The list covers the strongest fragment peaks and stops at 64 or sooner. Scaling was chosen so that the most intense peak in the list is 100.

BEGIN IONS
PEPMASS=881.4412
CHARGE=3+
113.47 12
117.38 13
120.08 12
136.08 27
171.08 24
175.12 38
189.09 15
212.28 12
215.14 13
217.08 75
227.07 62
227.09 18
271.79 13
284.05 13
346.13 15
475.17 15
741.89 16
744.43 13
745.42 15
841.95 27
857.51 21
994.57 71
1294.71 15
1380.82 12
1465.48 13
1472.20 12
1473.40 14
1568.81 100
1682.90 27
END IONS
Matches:
  TDEESGQTIISGMGELHLEILVDR, probability 90%
Calculated mass: 2641.2905 Da; Error: +4.3 ppm; Explained intensity: 51%; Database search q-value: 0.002; Measured neutral mass: 2641.302 Da; Residues whose order the peaks leave open: T1-D2, S5-I10, S11-L16, E19-D23
Peak labels:
175.12,y1
744.43,y6
857.51,y7
994.57,y8
1568.81,y14
217.08,b2
346.13,b3
475.17,b4
189.09,a2
215.14,TI internal

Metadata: Proteins were digested with trypsin. Spectrometer: Orbitrap Exploris 480. Processing: isotope clusters collapsed and converted to charge 1; other peaks left as measured.